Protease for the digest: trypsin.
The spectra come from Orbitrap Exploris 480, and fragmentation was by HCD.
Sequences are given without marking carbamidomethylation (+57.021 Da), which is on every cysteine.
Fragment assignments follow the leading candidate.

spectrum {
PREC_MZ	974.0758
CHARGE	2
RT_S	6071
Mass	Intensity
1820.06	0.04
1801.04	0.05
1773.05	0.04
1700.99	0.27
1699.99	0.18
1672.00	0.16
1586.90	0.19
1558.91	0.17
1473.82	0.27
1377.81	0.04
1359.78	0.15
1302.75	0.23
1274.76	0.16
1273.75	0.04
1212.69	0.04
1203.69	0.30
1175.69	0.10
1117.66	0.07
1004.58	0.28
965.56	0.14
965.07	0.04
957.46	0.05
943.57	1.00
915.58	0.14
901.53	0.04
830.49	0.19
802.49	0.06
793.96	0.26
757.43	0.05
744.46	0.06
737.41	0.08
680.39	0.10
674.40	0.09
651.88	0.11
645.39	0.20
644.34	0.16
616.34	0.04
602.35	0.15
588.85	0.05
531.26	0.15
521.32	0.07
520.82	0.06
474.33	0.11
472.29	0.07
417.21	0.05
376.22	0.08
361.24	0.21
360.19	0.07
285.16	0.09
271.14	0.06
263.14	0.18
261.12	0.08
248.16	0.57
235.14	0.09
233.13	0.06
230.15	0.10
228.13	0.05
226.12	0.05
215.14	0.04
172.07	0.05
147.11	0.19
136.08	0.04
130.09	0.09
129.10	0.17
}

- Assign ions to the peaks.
  147.11 → y1 +K
248.16 → y2 +T
361.24 → y3 +I
474.33 → y4 +L
645.39 → y6 +GN
744.46 → y7 +V
1004.58 → y9 +PY
1117.66 → y10 +L
1273.75 → y12 +GV
263.14 → b2 +VY
376.22 → b3 +L
674.40 → b6 +AAR
830.49 → b8 +GV
943.57 → b9 +L
472.29 → b9++
520.82 → b10++ +P
1203.69 → b11 +Y
602.35 → b11++
1302.75 → b12 +V
651.88 → b12++
1359.78 → b13 +G
680.39 → b13++
1473.82 → b14 +N
737.41 → b14++
1586.90 → b15 +L
793.96 → b15++
1699.99 → b16 +I
1801.04 → b17 +T
129.10 → y1-H2O
130.09 → y1-NH3
230.15 → y2-H2O
235.14 → a2
802.49 → a8
915.58 → a9
1175.69 → a11
1274.76 → a12
1558.91 → a15
1672.00 → a16
965.07 → prec-H2O++
965.56 → prec-NH3++
172.07 → GN internal
215.14 → IT internal
228.13 → NL internal
233.13 → PY-CO internal
261.12 → PY internal
271.14 → VGN internal
285.16 → GNL internal
360.19 → PYV internal
417.21 → PYVG internal
531.26 → PYVGN internal
644.34 → PYVGNL internal
136.08 → imm. Y
521.32 → b10++ M+1
1700.99 → b16 M+1

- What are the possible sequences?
  VYLAARGVLPYVGNLITK
Certainty: 0.99
Other candidates: none in contention

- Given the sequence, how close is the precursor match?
  Calculated m/z: 974.0749; error: +0.9 ppm.